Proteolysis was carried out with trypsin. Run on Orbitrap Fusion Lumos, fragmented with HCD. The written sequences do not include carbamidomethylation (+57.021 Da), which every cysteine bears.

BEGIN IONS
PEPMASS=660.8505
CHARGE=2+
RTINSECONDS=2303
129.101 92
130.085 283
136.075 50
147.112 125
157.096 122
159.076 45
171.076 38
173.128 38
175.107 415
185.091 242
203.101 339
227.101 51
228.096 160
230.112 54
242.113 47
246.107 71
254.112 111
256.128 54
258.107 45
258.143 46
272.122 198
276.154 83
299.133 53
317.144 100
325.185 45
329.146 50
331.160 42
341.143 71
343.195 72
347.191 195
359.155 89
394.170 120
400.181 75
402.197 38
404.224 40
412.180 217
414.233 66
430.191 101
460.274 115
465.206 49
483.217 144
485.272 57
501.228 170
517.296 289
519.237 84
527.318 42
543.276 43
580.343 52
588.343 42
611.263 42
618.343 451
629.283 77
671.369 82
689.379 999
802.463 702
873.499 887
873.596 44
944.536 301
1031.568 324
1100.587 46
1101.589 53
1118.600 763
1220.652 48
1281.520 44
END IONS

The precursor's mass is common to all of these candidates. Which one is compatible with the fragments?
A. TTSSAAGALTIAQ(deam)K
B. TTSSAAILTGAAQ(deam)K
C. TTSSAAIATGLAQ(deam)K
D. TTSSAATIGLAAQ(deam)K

TTSSAAIATGLAQ(deam)K, choice C. Match counts for b and y ions: 11 for A, 11 for B, 14 for C and 11 for D.

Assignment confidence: 99%
Identified fragments: 129.101 = y1-H2O, 130.085 = y1-NH3, 147.112 = y1, 159.076 = SA internal, 175.107 = a2, 185.091 = b2-H2O, 203.101 = b2, 228.096 = SSA-H2O internal, 230.112 = SAA internal, 246.107 = SSA internal, 258.143 = y2-H2O, 272.122 = b3-H2O, 276.154 = y2, 317.144 = SSAA internal, 343.195 = SAAI internal, 347.191 = y3, 359.155 = b4-H2O, 430.191 = b5-H2O, 460.274 = y4, 501.228 = b6-H2O, 517.296 = y5, 519.237 = b6, 618.343 = y6, 671.369 = y7-H2O, 689.379 = y7, 802.463 = y8, 873.499 = y9, 944.536 = y10, 1031.568 = y11, 1100.587 = y12-H2O, 1101.589 = y12-H2O isotope, 1118.600 = y12